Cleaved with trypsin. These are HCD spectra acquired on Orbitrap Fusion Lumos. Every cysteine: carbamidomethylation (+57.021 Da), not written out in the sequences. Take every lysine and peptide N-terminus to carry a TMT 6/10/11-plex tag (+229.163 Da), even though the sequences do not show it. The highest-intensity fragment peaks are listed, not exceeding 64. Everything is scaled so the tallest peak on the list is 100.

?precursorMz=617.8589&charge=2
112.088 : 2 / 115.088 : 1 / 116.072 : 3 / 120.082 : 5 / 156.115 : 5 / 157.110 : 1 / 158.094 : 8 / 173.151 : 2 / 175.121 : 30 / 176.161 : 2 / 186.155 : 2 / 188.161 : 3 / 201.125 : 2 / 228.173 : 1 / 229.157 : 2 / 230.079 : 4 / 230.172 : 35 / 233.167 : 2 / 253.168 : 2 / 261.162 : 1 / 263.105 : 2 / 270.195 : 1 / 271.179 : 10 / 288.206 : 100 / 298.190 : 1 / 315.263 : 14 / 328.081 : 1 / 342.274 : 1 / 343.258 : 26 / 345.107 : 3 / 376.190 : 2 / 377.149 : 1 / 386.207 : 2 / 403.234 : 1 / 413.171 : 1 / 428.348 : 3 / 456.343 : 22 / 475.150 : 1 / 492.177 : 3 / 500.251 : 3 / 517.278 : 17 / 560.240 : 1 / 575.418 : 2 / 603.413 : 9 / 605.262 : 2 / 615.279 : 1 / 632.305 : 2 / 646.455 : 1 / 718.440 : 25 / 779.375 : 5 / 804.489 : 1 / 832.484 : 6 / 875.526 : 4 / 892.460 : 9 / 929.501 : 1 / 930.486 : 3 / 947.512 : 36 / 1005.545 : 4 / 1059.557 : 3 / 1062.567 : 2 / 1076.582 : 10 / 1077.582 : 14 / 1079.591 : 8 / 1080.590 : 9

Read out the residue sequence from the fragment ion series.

The precursor, m/z 617.8589 with charge state 2+, has neutral mass 1233.703 Da.

The y ions, taken from the C-terminus, build up from water plus a proton (19.018):
y1 175.121: +156.103 = R
y2 288.206: +113.085 = L/I
y3 403.234: +115.028 = D
y4 517.278: +114.044 = N
y5 632.305: +115.027 = D
y6 779.375: +147.070 = F
y7 892.460: +113.085 = L/I
Subtracting the last y ion from MH+: 342.25 = L/I with the terminal +229.16

In the b series, reading runs from the N-terminus and begins at a proton (1.007):
b1 343.258: +342.251 = L/I with the terminal +229.16
b2 456.343: +113.085 = L/I
b3 603.413: +147.070 = F
b4 718.440: +115.027 = D
b5 832.484: +114.044 = N
b6 947.512: +115.028 = D
MH+ less water exceeds the last b ion by 269.19, corresponding to maybe L/I + R; order not shown

The spectrum matches LLFDNDLR, whose calculated mass is 1233.692 Da. These steps cannot tell L from I.

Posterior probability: 0.99
Fragment matches: 288.206 [y(2)], 947.512 [b(6)], 230.172 [intact tag], 175.121 [y(1)], 343.258 [b(1)], 718.440 [b(4)], 456.343 [b(2)], 517.278 [y(4)], 315.263 [a(1)], 271.179 [y(2)-NH3], 603.413 [b(3)], 892.460 [y(7)], 158.094 [y(1)-NH3], 832.484 [b(5)], 779.375 [y(6)], 120.082 [imm(F)], 230.079 [int. DN], 428.348 [a(2)], 345.107 [int. DND], 492.177 [int. FDND], 930.486 [b(6)-NH3], 500.251 [y(4)-NH3], 575.418 [a(3)], 632.305 [y(5)], 263.105 [int. FD], 233.167 [int. LF-CO], 386.207 [y(3)-NH3], 112.088 [imm(R-NH3)], 376.190 [int. LFD], 403.234 [y(3)], 377.149 [int. FDN], 270.195 [y(2)-H2O], 261.162 [int. LF], 157.110 [y(1)-H2O], 804.489 [a(5)], 615.279 [y(5)-NH3], 929.501 [b(6)-H2O]